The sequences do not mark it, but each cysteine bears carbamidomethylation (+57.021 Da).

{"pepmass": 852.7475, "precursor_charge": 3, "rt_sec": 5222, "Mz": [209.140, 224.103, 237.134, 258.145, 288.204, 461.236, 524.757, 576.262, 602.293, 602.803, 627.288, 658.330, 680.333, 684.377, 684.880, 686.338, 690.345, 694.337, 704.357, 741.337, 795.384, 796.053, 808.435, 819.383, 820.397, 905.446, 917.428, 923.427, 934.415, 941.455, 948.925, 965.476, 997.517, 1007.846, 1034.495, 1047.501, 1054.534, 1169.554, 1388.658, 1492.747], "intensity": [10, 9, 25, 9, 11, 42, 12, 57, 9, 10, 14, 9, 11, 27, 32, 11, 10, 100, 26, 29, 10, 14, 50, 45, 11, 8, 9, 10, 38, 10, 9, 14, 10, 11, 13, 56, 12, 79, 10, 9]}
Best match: GDGFIHNLSLDPSGVLDDKN(deam)GEQK
How sure: 98%
Formula: C109H170N30O41; Bonds covered: 12 of 23; Protein: Probable helicase senataxin (SETX, Q7Z333); Protein positions: 834-857; Protein's organism: Homo sapiens; Precursor neutral mass: 2555.221 Da; Order not shown by the fragments: G1-H6, L8-S9, P12-S13, G14-V15, G21-K24
Ions assigned: y13^2 694.337, b11 1169.554, y5 576.262, y9 1047.501, y7 819.383, y4 461.236, y8 934.415, b7 741.337, y6 704.357, b6 627.288, y18^2 965.476, b10 1054.534, y6-18 686.338, b9 941.455, b9-18 923.427, y11^2 602.293, y2-17 258.145

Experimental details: Sample source (organism): Homo sapiens. Sample details: treatment: SP1 motif DNA; method: label-free. Cleaved with trypsin. MS/MS fragmentation: HCD.